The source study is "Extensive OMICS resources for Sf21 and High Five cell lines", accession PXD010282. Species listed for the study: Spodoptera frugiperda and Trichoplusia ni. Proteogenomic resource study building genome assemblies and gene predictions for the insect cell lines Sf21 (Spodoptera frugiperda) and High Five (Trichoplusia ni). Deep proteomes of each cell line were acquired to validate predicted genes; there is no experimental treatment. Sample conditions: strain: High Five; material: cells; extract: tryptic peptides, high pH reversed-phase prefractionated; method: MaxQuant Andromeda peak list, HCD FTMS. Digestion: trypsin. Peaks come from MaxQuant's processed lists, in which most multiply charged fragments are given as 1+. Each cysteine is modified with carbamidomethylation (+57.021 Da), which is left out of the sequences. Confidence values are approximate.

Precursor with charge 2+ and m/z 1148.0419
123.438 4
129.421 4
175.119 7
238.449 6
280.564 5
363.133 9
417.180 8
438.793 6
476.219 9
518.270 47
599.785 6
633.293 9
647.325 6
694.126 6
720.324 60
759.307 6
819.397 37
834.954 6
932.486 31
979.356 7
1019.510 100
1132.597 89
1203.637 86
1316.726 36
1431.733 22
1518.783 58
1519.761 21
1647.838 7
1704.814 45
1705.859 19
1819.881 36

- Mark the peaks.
  y1 175.119, y4 518.270, y5 633.293, y6 720.324, y7 819.397, y8 932.486, y9 1019.510, y10 1132.597, y11 1203.637, y12 1316.726, y13 1431.733, y14 1518.783, y15 1647.838, y16 1704.814, y17 1819.881, b4 363.133, b5 476.219, b10 979.356, b8-H2O 759.307, internal MGLD 417.180

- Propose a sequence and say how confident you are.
  SSMGLDGESDLALSLVSDNTQR, probability 0.99

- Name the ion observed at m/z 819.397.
  The ion at m/z 819.397 is y7, corresponding to the last 7 residues (VSDNTQR), charge 1+.